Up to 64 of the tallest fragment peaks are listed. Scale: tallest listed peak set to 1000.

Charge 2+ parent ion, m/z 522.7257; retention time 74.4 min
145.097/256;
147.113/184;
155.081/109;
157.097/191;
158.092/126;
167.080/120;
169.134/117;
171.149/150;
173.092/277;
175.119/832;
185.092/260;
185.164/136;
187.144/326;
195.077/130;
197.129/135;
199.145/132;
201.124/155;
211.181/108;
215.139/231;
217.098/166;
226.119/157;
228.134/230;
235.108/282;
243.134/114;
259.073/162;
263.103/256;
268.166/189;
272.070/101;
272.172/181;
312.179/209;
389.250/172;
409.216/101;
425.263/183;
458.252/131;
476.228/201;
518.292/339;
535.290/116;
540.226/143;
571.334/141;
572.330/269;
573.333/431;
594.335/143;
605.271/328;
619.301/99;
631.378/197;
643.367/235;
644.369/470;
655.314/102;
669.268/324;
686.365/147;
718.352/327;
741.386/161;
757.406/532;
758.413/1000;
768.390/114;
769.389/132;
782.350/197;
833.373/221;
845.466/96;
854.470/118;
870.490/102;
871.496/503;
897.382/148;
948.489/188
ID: FDIEM[Oxidation]SMR
ID confidence: 0.70
Other candidates: FDIEMSM[Oxidation]R, 0.20
Localization is not certain.
Protein's organism: Rattus norvegicus
Matched peaks (best match): 158.09 (y1-NH3), 175.12 (y1), 235.11 (a2), 263.10 (b2), 476.23 (y4-CH4SO), 540.23 (y4), 605.27 (y5-CH4SO), 669.27 (y5), 718.35 (y6-CH4SO), 782.35 (y6), 897.38 (y7)
Apparently also in the isolation window: ATLNAFLHR (2+), giving 173.09 (b2), 312.18 (y2), 425.26 (y3), 572.33 (y4), 643.37 (y5), 757.41 (y6), 870.49 (y7)

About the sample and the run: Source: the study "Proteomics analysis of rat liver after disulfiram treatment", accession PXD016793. Origin (species): Rattus norvegicus. Digestion enzyme: trypsin. The peptide ions were fragmented by HCD; the mass spectrometer was Q Exactive.